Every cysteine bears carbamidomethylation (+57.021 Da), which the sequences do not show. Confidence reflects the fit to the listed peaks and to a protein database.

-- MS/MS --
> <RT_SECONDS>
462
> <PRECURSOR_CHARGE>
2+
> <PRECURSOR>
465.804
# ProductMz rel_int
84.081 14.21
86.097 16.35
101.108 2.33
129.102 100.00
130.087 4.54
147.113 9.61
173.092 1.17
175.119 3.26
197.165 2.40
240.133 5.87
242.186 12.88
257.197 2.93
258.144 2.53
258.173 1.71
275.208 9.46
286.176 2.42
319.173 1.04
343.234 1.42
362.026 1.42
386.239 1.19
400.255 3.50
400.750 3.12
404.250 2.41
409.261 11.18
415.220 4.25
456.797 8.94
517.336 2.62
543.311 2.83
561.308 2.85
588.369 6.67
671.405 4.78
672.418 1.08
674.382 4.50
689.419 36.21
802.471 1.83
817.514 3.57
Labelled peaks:
147.113	y1
275.208	y2
404.250	y3
517.336	y4
588.369	y5
689.419	y6
817.514	y7
409.261	y7^2+
242.186	b2
343.234	b3
129.102	y1-H2O
130.087	y1-NH3
257.197	y2-H2O
386.239	y3-H2O
286.176	y5-NH3^2+
671.405	y6-H2O
400.255	y7-H2O^2+
400.750	y7-NH3^2+
456.797	precursor-H2O^2+
173.092	internal TA
240.133	internal EK-H2O
258.144	internal EK
415.220	internal TAIE
84.081	imm K-NH3
86.097	imm L/I
101.108	imm K
Shortlist:
1. IKTAIEKK - 99%
PTMs: none; Intensity explained: 92%; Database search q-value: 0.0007; Neutral mass: 929.593 Da; Residues the ladder does not order: none

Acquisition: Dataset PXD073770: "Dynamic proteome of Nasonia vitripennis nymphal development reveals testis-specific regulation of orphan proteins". Sample organism: Nasonia vitripennis. The digesting enzyme was trypsin. Acquisition was done on Q Exactive HF.